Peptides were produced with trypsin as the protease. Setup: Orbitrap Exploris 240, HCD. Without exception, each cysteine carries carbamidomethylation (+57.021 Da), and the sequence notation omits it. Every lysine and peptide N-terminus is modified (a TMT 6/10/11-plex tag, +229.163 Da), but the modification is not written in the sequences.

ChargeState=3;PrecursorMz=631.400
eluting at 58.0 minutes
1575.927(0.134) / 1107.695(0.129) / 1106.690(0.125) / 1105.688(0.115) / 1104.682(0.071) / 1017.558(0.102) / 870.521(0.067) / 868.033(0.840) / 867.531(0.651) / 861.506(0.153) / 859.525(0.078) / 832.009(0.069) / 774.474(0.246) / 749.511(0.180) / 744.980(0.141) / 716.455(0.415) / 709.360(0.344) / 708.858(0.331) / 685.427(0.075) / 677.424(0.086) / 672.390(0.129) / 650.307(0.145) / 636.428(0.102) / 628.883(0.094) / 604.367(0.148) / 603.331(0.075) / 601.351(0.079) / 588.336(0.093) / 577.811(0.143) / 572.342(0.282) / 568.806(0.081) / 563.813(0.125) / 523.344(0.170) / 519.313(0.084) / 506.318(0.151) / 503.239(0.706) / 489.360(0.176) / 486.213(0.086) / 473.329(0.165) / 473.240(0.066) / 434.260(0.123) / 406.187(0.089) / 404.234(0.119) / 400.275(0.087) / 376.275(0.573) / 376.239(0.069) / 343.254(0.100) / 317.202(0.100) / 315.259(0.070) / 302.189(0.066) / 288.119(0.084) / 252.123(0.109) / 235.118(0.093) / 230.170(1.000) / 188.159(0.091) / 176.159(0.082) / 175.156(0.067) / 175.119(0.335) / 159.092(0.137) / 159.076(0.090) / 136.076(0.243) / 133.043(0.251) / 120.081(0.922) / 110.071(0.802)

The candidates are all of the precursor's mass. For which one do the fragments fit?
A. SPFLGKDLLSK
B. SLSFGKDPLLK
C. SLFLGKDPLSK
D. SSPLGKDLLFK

D

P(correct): 99%
Assigned peaks: 120.081 -> Imm-F, 230.170 -> intact tag, 317.202 -> b1, 376.239 -> a2, 376.275 -> y1, 404.234 -> b2, 506.318 -> y2-NH3, 523.344 -> y2, 572.342 -> b7²⁺, 628.883 -> b8²⁺, 636.428 -> y3, 685.427 -> b9²⁺, 744.980 -> y9²⁺, 749.511 -> y4